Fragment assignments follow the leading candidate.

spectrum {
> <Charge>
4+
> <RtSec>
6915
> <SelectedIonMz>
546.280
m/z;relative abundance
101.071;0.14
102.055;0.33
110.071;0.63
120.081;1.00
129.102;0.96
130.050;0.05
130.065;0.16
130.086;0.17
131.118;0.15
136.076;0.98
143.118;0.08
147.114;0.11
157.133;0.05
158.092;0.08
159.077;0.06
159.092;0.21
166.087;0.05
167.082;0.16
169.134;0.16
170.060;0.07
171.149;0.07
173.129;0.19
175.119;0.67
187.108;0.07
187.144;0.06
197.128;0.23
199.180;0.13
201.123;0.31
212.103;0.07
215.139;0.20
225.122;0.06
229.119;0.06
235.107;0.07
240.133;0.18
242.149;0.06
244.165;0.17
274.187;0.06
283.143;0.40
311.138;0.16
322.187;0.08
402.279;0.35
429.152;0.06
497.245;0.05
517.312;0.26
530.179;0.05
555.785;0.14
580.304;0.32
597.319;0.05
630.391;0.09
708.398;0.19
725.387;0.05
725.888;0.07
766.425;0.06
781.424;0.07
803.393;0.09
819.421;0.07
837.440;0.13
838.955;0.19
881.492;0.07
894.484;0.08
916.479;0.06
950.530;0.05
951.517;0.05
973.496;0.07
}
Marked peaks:
y1 +R	175.119
y2 +V	274.187
y3 +K	402.279
y4 +D	517.312
y5 +L	630.391
y8 +ASY	951.517
y12 2+	725.387
y14 2+ +NL	838.955
y1-NH3	158.092
y15-NH3 2+	894.484
a1	102.055
immonium Q	101.071
immonium Y	136.076
y12 2+ isotope	725.888
Possible identities:
1. ETM[Oxidation]QNLNDRLASYLDKVR - high
Source protein: Keratin, type I cytoskeletal 12 (KRT12, Q99456); Taxon: Homo sapiens; Neutral mass: 2181.091 Da; Order taken from the database: E1-Q4, N5-L6, N7-L10, A11-Y13

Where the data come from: Origin (species): Homo sapiens. Sample details: material: primary fibroblasts; treatment: interleukin 1-beta; extract: cytoplasmic fraction; method: Q Exactive, data-dependent, label-free. For digestion, trypsin was used. Fragmentation technique: HCD.